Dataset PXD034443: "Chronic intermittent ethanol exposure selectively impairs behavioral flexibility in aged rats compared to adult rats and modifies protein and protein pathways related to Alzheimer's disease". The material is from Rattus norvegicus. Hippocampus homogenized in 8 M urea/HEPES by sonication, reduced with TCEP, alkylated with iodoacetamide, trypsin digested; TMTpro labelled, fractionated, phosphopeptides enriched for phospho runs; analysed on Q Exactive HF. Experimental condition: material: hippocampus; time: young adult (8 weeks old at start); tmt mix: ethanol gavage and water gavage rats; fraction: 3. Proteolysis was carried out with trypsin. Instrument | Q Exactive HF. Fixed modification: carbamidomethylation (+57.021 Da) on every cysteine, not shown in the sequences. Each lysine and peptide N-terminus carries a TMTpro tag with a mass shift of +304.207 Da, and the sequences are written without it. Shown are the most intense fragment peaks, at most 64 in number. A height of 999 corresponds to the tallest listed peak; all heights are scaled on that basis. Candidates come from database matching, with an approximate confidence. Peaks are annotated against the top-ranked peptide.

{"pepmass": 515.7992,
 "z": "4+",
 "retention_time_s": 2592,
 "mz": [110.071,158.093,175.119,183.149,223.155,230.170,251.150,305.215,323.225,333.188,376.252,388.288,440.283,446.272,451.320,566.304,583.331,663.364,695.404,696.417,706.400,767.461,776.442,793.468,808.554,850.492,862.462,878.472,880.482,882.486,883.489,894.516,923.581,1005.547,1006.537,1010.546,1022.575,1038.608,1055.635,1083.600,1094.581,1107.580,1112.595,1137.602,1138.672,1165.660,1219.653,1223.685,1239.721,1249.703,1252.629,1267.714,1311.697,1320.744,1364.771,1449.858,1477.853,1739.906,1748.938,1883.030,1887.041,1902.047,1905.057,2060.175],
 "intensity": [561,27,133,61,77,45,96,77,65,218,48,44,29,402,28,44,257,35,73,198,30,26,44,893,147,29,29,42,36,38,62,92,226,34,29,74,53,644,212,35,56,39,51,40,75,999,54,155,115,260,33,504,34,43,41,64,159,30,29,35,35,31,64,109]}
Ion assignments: y1 175.119, y3 333.188, y4 446.272, y5 583.331, y6 696.417, y7 793.468, y8 894.516, y9 1022.575, y10 1137.602, y11 1252.629, b1 376.252, b2 808.554, b3 923.581, b4 1038.608, b6 1267.714, b7 1364.771, b8 1477.853, y1-NH3 158.093, y5-NH3 566.304, y7-NH3 776.442, y9-NH3 1005.547, b6-H2O 1249.703, a6 1239.721, a8 1449.858, prec 2060.175, int LH-CO 223.155, int LH 251.150, int KDD 663.364, imm(H) 110.071, intact tag 305.215
Sequence: AKDDQTPLHISAR (99%)
Modified residues: only the fixed ones
Elemental formula: C77[13C]14H152N22[15N]4O27
Precursor mass error: +0.3 ppm
Protein match: Ankyrin-3 (Ank3, O70511)
Protein's organism: Rattus norvegicus
Residues whose order the peaks leave open: S11-A12